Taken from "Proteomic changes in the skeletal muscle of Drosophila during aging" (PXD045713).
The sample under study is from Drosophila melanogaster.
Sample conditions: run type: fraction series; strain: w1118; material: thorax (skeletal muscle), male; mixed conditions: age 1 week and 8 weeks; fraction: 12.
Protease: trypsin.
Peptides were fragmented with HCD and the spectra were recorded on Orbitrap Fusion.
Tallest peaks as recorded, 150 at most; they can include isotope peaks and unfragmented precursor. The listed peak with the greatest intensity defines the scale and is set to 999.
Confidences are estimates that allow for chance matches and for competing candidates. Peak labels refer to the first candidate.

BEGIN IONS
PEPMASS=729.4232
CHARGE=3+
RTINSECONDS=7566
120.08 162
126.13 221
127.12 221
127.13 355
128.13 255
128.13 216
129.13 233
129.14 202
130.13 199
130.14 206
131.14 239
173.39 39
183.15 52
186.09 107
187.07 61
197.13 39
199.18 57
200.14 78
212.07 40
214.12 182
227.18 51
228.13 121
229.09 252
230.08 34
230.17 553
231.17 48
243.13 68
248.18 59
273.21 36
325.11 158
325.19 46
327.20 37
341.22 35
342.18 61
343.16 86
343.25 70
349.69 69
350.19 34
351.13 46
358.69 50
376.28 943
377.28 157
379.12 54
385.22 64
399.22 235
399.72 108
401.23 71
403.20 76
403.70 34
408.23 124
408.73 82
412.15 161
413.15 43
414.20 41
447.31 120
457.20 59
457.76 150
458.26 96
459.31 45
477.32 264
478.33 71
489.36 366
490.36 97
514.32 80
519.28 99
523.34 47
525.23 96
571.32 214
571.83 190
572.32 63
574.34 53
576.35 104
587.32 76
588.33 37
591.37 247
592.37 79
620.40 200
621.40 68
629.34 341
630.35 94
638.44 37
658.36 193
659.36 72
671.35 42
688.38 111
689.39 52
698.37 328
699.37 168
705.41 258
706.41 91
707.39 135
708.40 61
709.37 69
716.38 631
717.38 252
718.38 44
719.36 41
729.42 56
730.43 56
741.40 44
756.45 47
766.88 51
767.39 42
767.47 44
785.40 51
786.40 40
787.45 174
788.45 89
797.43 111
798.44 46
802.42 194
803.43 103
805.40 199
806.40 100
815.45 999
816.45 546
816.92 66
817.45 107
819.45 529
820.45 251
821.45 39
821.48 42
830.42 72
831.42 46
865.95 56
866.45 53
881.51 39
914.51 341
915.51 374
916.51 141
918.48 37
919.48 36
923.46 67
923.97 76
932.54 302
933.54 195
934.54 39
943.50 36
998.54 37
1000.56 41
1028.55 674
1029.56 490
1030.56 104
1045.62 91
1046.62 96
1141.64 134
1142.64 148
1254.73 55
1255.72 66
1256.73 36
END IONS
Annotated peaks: y1 = 376.28, y2 = 477.32, y3 = 591.37, y4 = 705.41, y5 = 819.45, y6 = 932.54, y7 = 1045.62, b2 = 401.23, b3 = 514.32, b4 = 629.34, b5 = 716.38, b6 = 815.45, b7 = 914.51, b8 = 1028.55, b9 = 1141.64, b10 = 1254.73, y2-H2O = 459.31, y3-NH3 = 574.34, y4-NH3 = 688.38, y5-NH3 = 802.42, y6-NH3 = 915.51, y9-NH3 = 1255.72, b5-H2O = 698.37, b6-H2O = 797.43, a6 = 787.45, a8 = 1000.56, precursor+++ = 729.42, internal LL-CO = 199.18, internal NL-CO = 200.14, internal VN = 214.12, internal LL = 227.18, internal NL = 228.13, internal NN = 229.09, internal VNL = 327.20, internal NLL = 341.22, internal INN = 342.18, internal NLD = 343.16, tag ion = 230.17, reporter = 126.13, reporter = 127.12, reporter = 127.13, reporter = 128.13, reporter = 128.13, reporter = 129.13, reporter = 129.14, reporter = 130.13, reporter = 130.14, reporter = 131.14, tag ion 13C = 231.17, y1 13C = 377.28, y2 13C = 478.33, y3 13C = 592.37, b4 13C = 630.35, y4-NH3 13C = 689.39, b5-H2O 13C = 699.37, y4 13C = 706.41, b5 13C = 717.38, b5 13C2 = 718.38, a6 13C = 788.45, b6-H2O 13C = 798.44, y5-NH3 13C = 803.43, b6 13C = 816.45, b6 13C2 = 817.45, y5 13C = 820.45, y5 13C2 = 821.45, y6-NH3 13C = 916.51, y6 13C = 933.54, y6 13C2 = 934.54, b8 13C = 1029.56, b8 13C2 = 1030.56, y7 13C = 1046.62, b9 13C = 1142.64, y9-NH3 13C = 1256.73
Likeliest peptide: (+229.16)-GNLDSVVNLLINNNTK(+229.16)
Chance of being right: 99%
Modifications: a TMT 6/10/11-plex tag on the N-terminus and a TMT 6/10/11-plex tag on K16 | Formula: C89[13C]8H166N24[15N]2O30 | Calculated monoisotopic mass: 2185.2472 Da | Error: +0.2 ppm | Explained intensity: 70% | Backbone bonds with an ion: 14 of 15 | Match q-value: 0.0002 | Neutral mass: 2185.248 Da